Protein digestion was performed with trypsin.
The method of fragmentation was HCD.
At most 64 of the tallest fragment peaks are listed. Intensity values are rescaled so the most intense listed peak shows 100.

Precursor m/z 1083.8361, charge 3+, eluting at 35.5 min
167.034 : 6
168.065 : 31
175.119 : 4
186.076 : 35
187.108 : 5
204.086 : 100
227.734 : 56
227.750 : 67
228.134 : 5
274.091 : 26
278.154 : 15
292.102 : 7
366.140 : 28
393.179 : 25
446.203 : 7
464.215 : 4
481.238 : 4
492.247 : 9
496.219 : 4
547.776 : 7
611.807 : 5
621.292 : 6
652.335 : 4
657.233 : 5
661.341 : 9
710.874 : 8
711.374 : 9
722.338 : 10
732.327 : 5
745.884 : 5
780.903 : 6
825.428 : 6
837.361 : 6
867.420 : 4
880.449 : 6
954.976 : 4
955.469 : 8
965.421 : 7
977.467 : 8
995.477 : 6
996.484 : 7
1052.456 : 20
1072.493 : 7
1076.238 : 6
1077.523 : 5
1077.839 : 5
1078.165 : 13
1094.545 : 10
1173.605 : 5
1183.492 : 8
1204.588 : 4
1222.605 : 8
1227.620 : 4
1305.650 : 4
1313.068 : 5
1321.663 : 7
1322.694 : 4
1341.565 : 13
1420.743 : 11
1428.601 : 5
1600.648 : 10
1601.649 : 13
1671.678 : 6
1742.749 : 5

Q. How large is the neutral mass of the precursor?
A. Mass (neutral) 3248.486 Da, computed as (m/z − 1.00728) × 3.

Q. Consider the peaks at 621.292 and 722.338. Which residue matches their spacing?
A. Between the peaks lies a gap of 101.046, matching threonine (T), for which the residue mass is 101.048.

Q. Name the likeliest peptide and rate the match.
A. QPPSAQTGLDVQVVSAAGDSGTMSQDTEVDMK
ID confidence: secure, 99%

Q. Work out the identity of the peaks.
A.
278.15 y2
393.18 y3
492.25 y4
621.29 y5
722.34 y6
837.36 y7
965.42 y8
1052.46 y9
1183.49 y10
1341.57 y12
1428.60 y13
1600.65 y15
1671.68 y16
481.24 b5
880.45 b9
995.48 b10
1094.55 b11
1222.61 b12
1321.66 b13
1420.74 b14
464.22 b5-NH3
977.47 b10-H2O
1077.52 b11-NH3
1204.59 b12-H2O
1077.84 prec-H2O^3
1078.17 prec-NH3^3
996.48 b10 M+1
1601.65 y15 M+1

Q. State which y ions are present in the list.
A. y2, y3, y4, y5, y6, y7, y8, y9, y10, y12, y13, y15 and y16.

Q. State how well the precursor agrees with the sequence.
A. Calculated m/z: 1083.8344; error: +1.6 ppm.

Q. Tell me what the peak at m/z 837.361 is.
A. At m/z 837.361: y7, corresponding to the last 7 residues (DTEVDMK), charge 1+.

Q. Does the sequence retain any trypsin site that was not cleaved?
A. No missed sites.